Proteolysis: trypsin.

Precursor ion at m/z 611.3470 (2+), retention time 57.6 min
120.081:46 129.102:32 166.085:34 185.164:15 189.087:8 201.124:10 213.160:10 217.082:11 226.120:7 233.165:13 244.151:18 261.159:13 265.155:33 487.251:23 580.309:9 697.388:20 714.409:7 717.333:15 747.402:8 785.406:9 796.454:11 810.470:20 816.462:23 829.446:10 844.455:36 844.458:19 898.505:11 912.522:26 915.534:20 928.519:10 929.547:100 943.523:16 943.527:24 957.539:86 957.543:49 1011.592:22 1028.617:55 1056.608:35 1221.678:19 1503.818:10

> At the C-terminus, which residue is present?
That is phenylalanine (F).

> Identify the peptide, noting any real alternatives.
1. KDDKPLFLVF [0.99]

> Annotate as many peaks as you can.
929.547: a8 | 957.539: b8 | 1028.617: a9 | 120.081: Imm-F | 844.455: b7 | 1056.608: b9 | 166.085: y1 | 265.155: y2 | 816.462: a7 | 487.251: b4 | 697.388: b6 | 226.120: b2-H2O

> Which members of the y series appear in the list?
y1 and y2.

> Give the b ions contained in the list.
b4, b6, b7, b8 and b9.

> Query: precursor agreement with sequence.
Error -0.9 ppm vs. calculated m/z 611.3475.